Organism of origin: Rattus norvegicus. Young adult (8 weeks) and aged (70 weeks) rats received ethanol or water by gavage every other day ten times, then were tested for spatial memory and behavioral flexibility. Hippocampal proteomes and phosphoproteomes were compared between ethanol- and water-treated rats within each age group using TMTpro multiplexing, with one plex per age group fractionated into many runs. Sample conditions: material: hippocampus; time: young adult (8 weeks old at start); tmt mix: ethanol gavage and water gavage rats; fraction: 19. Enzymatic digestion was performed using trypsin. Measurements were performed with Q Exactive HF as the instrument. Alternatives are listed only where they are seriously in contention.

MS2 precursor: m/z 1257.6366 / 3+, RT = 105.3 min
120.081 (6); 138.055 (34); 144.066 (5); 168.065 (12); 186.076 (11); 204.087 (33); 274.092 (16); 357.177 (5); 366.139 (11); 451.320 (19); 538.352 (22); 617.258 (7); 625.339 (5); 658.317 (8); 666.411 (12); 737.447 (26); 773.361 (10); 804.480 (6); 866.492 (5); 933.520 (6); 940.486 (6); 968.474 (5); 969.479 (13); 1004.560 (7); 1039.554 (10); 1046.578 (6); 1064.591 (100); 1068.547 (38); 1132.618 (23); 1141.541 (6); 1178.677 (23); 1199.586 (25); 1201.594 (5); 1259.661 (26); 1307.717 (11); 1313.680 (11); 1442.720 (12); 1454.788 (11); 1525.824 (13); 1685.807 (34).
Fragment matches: 451.320 = y1, 538.352 = y2, 666.411 = y3, 737.447 = y4, 866.492 = y5, 1064.591 = y7, 658.317 = b6, 968.474 = b9, 1046.578 = y7-H2O, 940.486 = a9, 357.177 = internal LEN, 120.081 = Imm-F
Best candidate: SAIRDDNPVVMLENELMYGVAFELPTEAQSK[+304.2071], probability 0.90
Molecular formula: C159[13C]7H265N39[15N]2O54S2; Calculated mass: 3769.8868 Da; Precursor error: +0.3 ppm; Matched intensity: 34%; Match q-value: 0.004; Measured neutral mass: 3769.888 Da; Order not shown by the fragments: S1-D6, N7-V9, V10-L24, P25-T26